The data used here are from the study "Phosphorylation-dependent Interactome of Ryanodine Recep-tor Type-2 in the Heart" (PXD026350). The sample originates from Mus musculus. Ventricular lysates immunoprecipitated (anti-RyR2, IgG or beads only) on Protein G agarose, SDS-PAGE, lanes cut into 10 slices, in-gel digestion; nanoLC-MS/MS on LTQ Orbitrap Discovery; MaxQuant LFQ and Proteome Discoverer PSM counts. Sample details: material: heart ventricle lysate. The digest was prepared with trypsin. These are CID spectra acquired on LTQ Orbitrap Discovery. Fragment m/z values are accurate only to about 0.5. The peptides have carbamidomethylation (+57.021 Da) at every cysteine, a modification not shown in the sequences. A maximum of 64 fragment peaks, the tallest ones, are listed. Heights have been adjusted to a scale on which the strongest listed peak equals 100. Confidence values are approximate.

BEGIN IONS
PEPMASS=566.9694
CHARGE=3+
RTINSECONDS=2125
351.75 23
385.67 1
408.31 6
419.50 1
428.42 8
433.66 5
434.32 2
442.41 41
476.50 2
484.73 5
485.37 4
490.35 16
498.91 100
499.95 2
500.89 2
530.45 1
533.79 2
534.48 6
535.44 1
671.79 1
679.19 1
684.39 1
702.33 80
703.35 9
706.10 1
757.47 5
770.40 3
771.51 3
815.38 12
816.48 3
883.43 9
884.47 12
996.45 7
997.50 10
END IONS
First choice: DGRGAAQNIIPASTGAAK isolated at M+1, 20% / DGRGAAQN(+0.98)IIPASTGAAK, 20% / DGRGAAQ(+0.98)NIIPASTGAAK, 10%
Neutral mass: 1697.886 Da (M+1 peak)
Assignments, taking the likeliest candidate:
351.75: y8++
408.31: y9++
442.41: b9++
498.91: b10++
702.33: y8+
703.35: y8+ 13C
770.40: b8+
815.38: y9+
816.48: y9+ 13C
883.43: b9+
996.45: b10+